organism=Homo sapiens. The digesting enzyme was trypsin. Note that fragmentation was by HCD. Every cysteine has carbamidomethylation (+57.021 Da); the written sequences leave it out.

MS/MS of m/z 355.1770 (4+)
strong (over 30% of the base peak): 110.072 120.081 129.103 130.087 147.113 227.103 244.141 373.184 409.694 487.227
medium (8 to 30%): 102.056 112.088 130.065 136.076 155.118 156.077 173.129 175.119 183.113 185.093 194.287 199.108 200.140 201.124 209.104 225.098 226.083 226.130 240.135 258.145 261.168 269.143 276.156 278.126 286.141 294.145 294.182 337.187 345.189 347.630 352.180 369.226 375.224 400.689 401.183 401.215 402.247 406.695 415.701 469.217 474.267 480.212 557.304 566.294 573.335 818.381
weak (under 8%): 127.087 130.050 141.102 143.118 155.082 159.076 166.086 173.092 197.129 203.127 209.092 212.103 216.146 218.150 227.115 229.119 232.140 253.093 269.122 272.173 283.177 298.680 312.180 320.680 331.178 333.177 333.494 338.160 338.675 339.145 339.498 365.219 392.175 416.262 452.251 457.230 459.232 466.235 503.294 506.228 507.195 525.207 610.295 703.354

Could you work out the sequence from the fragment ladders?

With m/z 355.1770 and charge 4+, the precursor has a neutral mass of 1416.679 Da.

Take water plus a proton (19.018) as the start and read the y series from the C-terminus:
y1 147.113: +128.095 = K
y2 294.182: +147.069 = F
y3 365.219: +71.037 = A
y4 452.251: +87.032 = S
y5 566.294: +114.043 = N
y6 703.354: +137.060 = H
y7 818.381: +115.027 = maybe D
MH+ - last y ion: 599.31 = a gap, left open

b series, N-terminal end first, starting from the mass of a proton (1.007):
b2 244.141: +243.134 = perhaps D + K, or R + S (order unknown)
b3 373.184: +129.043 = E
b4 487.227: +114.043 = N

b 487.227 plus y 818.381 differs from the neutral mass plus two protons by 113.09 = L/I

Sequence with mass gaps: [243.134]ENL[115.027]HNSAFK. L is written for L/I.

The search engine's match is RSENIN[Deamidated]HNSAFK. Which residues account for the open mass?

RS weighs 243.133, for the gap of 243.134.
N[Deamidated] weighs 115.027, for the gap of 115.027.
Total: 1416.675 Da calculated, 1416.679 Da from the precursor.

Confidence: 99%
Peak labels: {"102.06": "imm. E", "110.07": "imm. H", "112.09": "imm. R-NH3", "120.08": "imm. F", "129.10": "y(1)-H2O", "130.09": "y(1)-NH3", "147.11": "y(1)", "159.08": "int SA", "183.11": "y(3)(2+)", "201.12": "int IN[Deamidated]-CO", "216.15": "a(2)", "225.10": "int N[Deamidated]H-CO", "226.13": "b(2)-H2O", "227.12": "b(2)-NH3", "229.12": "int IN[Deamidated]", "244.14": "b(2)", "253.09": "int N[Deamidated]H", "294.18": "y(2)", "345.19": "a(3)", "352.18": "y(6)(2+)", "365.22": "y(3)", "373.18": "b(3)", "400.69": "y(7)-H2O(2+)", "401.18": "y(7)-NH3(2+)", "409.69": "y(7)(2+)", "452.25": "y(4)", "457.23": "y(8)-H2O(2+)", "459.23": "a(4)", "466.24": "y(8)(2+)", "469.22": "b(4)-H2O", "487.23": "b(4)", "566.29": "y(5)", "703.35": "y(6)", "818.38": "y(7)"}